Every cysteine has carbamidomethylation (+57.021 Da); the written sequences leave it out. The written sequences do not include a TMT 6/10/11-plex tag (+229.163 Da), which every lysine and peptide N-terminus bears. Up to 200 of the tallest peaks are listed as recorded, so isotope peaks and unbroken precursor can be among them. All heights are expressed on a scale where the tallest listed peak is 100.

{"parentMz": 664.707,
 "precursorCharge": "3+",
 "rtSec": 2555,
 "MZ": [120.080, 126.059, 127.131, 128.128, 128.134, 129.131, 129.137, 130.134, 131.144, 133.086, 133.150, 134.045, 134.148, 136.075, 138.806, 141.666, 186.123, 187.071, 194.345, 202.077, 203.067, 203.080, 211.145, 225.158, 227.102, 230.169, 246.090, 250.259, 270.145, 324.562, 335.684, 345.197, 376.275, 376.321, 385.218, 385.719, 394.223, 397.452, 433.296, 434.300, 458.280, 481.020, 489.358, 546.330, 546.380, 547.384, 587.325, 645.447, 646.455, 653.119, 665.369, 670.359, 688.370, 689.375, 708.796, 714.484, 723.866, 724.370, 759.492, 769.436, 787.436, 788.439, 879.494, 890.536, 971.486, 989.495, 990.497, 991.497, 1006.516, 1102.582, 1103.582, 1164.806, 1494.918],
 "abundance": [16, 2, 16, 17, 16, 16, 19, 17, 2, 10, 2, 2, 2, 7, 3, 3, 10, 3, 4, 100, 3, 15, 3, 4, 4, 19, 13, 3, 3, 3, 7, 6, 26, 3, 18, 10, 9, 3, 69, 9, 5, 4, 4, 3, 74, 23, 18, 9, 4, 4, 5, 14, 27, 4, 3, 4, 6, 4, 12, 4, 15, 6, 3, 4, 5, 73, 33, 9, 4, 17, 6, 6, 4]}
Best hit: DIETVSDLMNVIGK
Posterior probability: 0.99
PTMs: only the fixed ones
Molecular formula: C81[13C]8H152N18[15N]2O28S
Calculated mass: 1991.1015 Da
Share of listed intensity explained: 66%
Cleavages seen: 12 of 13
From protein: Acyl carrier protein (EU348_17390, A0A411DR65)
Measured neutral mass: 1991.099 Da
Order not fixed by the main ion series: S6-D7
Peak assignments: 127.131 [reporter ion]; 128.128 [reporter ion]; 128.134 [reporter ion]; 129.131 [reporter ion]; 129.137 [reporter ion]; 130.134 [reporter ion]; 131.144 [reporter ion]; 203.067 [SD internal]; 230.169 [whole tag]; 246.090 [MN internal]; 345.197 [b1]; 376.275 [y1]; 433.296 [y2]; 434.300 [y2 isotope]; 458.280 [b2]; 546.380 [y3]; 547.384 [y3 isotope]; 587.325 [b3]; 645.447 [y4]; 646.455 [y4 isotope]; 670.359 [b4-H2O]; 688.370 [b4]; 689.375 [b4 isotope]; 759.492 [y5]; 787.436 [b5]; 788.439 [b5 isotope]; 890.536 [y6]; 971.486 [b7-H2O]; 989.495 [b7]; 990.497 [b7 isotope]; 991.497 [b7 2nd isotope]; 1102.582 [b8]; 1103.582 [b8 isotope]

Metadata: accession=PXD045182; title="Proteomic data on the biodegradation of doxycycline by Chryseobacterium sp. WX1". The biological source of the sample is Chryseobacterium sp. P567. The sample: strain: WX1; material: cells; time: 24 h; medium: doxycycline degradation medium. Proteolytic enzyme: trypsin. Spectra from Orbitrap Exploris 480, fragmentation method HCD.